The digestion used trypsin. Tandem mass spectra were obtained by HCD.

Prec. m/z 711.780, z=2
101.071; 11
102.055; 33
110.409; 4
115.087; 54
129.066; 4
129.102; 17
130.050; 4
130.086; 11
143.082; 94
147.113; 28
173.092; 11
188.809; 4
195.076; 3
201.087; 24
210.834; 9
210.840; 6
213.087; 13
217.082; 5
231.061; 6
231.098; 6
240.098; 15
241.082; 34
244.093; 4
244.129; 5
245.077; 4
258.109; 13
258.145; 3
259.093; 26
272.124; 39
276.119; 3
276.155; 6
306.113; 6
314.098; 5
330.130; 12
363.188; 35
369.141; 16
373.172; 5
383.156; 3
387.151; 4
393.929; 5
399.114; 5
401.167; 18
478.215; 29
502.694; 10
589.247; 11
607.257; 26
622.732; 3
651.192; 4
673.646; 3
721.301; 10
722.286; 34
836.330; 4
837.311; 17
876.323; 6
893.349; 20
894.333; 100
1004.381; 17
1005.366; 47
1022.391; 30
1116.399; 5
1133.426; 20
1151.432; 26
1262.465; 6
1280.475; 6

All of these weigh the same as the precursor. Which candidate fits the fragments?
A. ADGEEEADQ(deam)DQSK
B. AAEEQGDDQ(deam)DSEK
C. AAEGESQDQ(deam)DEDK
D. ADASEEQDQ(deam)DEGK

Option B, AAEEQGDDQ(deam)DSEK.

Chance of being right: 99%
Marked peaks:
y8	894.333
b2	143.082
a2	115.087
y9-NH3	1005.366
b3	272.124
y3	363.188
internal EE-H2O	241.082
y6	722.286
imm E	102.055
y9	1022.391
y4	478.215
y1	147.113
y5	607.257
y10	1151.432
internal EE	259.093
internal AE	201.087
y10-H2O	1133.426
b4	401.167
y1-H2O	129.102
y7	837.311
y9-H2O	1004.381
internal EEQ-H2O	369.141
internal EQ-H2O	240.098
internal EQ	258.109
internal AEE	330.130
y5-H2O	589.247
y1-NH3	130.086
internal AE-CO	173.092
imm Q	101.071
y9-H2O++	502.694
y2	276.155
y8-H2O	876.323
internal DD	231.061
y11-H2O	1262.465
y11	1280.475
internal EE-CO	231.098
internal SE	217.082
a3	244.129
a4	373.172
internal DQ(deam)	245.077
internal EEQ	387.151
y2-H2O	258.145
b4-H2O	383.156